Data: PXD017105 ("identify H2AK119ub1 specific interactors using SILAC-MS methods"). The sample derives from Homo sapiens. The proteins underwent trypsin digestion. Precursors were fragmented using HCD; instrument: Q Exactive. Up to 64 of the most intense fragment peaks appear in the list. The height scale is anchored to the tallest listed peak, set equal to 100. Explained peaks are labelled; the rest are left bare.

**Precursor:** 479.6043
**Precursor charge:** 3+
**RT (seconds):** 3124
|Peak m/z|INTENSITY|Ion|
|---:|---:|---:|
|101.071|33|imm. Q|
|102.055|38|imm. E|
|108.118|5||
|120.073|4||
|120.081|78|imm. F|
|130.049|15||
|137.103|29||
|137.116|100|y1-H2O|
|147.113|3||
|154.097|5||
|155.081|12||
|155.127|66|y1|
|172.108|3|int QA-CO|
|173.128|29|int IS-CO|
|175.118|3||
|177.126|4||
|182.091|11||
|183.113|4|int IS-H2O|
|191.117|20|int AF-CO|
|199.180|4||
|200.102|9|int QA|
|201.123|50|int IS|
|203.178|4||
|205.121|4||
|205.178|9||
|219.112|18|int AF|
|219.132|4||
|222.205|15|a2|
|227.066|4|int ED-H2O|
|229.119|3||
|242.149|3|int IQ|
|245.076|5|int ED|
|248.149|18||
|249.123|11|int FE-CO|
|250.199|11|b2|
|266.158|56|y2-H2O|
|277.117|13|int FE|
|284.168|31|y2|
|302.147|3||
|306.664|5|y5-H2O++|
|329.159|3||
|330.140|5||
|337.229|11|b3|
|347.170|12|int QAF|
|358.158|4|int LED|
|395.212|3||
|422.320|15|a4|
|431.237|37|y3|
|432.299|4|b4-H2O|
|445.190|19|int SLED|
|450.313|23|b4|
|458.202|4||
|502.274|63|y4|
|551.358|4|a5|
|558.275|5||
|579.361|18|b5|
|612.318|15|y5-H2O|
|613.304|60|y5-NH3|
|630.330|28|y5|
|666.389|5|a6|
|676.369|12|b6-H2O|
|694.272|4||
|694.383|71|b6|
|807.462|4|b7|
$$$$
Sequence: K[Label:13C(6)15N(2)]ISLEDIQAFEK[Label:13C(6)15N(2)]
Posterior probability: 99%
Competing matches: none
Modified residues: a heavy SILAC label on K1 and a heavy SILAC label on K12; Molecular formula: C52[13C]12H105N11[15N]4O21; Calculated mass: 1435.7893 Da; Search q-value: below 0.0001; Source protein: DnaJ homolog subfamily C member 9 (DNAJC9, Q8WXX5); Taxon: Homo sapiens; Observed mass: 1435.791 Da